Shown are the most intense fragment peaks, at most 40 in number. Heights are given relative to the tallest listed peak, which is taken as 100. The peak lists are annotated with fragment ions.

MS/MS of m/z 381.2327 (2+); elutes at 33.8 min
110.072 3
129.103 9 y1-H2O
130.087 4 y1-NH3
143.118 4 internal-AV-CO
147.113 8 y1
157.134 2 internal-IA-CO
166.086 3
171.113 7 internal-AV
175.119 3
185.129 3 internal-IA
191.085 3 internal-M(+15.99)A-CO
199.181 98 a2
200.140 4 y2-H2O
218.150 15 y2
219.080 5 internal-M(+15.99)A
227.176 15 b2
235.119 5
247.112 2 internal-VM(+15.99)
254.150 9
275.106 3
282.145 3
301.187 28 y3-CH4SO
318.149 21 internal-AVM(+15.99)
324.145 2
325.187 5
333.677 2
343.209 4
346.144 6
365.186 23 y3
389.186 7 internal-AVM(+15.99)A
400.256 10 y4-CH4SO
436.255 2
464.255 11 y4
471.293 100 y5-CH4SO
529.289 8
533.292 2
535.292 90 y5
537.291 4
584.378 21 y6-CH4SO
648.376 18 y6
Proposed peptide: IIAVM(+15.99)AK
Conf.: near certain, 99%
PTMs: oxidation on M5
Protein: Sodium-coupled neutral amino acid transporter 7 (SLC38A7, Q9NVC3)
Neutral mass: 760.451 Da
Order not shown by the fragments: none

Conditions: The biological source of the sample is Homo sapiens. The digestion used trypsin. Which fragmentation method? HCD.